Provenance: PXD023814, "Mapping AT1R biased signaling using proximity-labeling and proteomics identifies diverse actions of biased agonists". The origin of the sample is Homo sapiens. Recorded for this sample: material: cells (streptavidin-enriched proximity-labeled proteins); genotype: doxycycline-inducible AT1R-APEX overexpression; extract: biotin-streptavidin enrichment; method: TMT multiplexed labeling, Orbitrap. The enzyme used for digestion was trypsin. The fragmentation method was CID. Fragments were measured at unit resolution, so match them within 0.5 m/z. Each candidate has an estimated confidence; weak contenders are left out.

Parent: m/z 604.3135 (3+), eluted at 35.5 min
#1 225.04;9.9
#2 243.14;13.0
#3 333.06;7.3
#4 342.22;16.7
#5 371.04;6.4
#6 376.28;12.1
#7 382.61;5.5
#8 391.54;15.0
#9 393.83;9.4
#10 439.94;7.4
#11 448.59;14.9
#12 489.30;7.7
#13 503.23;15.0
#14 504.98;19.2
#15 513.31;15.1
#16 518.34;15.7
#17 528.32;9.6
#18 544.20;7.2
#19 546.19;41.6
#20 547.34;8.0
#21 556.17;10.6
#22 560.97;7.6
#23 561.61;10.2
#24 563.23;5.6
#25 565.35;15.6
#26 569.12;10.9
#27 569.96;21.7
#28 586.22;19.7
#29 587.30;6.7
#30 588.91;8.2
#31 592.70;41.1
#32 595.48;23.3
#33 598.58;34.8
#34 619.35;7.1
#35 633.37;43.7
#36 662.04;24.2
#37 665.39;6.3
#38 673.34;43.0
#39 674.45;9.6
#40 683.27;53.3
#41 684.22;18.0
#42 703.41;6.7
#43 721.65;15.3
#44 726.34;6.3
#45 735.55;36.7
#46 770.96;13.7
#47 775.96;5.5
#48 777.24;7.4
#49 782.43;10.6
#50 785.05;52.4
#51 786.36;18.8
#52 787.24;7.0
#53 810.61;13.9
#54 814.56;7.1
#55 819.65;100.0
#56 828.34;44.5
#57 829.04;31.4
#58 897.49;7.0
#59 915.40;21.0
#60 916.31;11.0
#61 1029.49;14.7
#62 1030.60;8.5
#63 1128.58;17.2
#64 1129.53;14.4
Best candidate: (tmt)-NLSEIENVHGFVSH
Probability correct: 99%
Modified residues: a TMT 6/10/11-plex tag on the N-terminus; Chemical formula: C77[13C]4H124N21[15N]O25; Calculated mass: 1809.9213 Da; Precursor error: -1.4 ppm; Matched intensity: 69%; Bond coverage: 11 of 13; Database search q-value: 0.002; Protein: Disks large homolog 1 (DLG1, Q12959); Taxon: Homo sapiens; Termini: one end was not made by the enzyme; Order taken from the database: N1-S3
Peak labels:
- y2 +SH, 243.14
- y4 +FV, 489.30
- y5 +G, 546.19
- y6 +H, 683.27
- y7 +V, 782.43
- y7++, 391.54
- y8++ +N, 448.59
- y9++ +E, 513.31
- y10++ +I, 569.96
- b3 +(tmt)-NLS, 544.20
- b4 +E, 673.34
- b5 +I, 786.36
- b5++, 393.83
- b6 +E, 915.40
- b7 +N, 1029.49
- b8 +V, 1128.58
- b9++ +H, 633.37
- b10++ +G, 662.04
- b11++ +F, 735.55
- b12++ +V, 785.05
- b13++ +S, 828.34
- y2-H2O, 225.04
- y6-H2O, 665.39
- y7-H2O++, 382.61
- b6-H2O, 897.49
- b12-H2O++, 775.96
- b13-H2O++, 819.65
- y3 or y6++, 342.22
- precursor-H2O+++, 598.58
- y5 M+1, 547.34
- b4 M+1, 674.45
- y6 M+1, 684.22
- b5 M+1, 787.24
- b6 M+1, 916.31
- b7 M+1, 1030.60
- b8 M+1, 1129.53